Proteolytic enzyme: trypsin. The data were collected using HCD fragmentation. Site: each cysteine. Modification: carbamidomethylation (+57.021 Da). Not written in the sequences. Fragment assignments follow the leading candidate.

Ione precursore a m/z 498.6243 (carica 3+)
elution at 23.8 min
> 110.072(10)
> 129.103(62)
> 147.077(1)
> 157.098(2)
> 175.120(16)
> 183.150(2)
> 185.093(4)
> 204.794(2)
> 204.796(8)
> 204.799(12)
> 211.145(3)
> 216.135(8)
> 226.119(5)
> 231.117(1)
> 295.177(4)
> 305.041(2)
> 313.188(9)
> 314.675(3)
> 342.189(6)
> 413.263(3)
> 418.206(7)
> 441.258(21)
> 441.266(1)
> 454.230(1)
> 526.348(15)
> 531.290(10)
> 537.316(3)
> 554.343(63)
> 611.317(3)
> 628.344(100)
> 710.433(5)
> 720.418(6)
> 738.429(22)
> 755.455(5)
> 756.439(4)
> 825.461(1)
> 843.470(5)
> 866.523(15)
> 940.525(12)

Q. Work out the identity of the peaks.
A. {"175.120": "y1", "418.206": "y3", "531.290": "y4", "628.344": "y5", "314.675": "y5++", "756.439": "y6", "843.470": "y7", "940.525": "y8", "342.189": "b3", "441.258": "b4", "554.343": "b5", "738.429": "b7", "866.523": "b8", "611.317": "y5-NH3", "825.461": "y7-H2O", "537.316": "b5-NH3", "720.418": "b7-H2O", "413.263": "a4", "526.348": "a5", "710.433": "a7", "157.098": "internal PS-CO", "183.150": "internal LP-CO", "185.093": "internal PS", "211.145": "internal LP", "216.135": "internal SK", "295.177": "internal PSK-H2O", "313.188": "internal PSK", "454.230": "internal PLQD"}

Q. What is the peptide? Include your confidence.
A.
* RNAVLPSKPLQDR - 0.99

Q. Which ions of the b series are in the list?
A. b3, b4, b5, b7 and b8.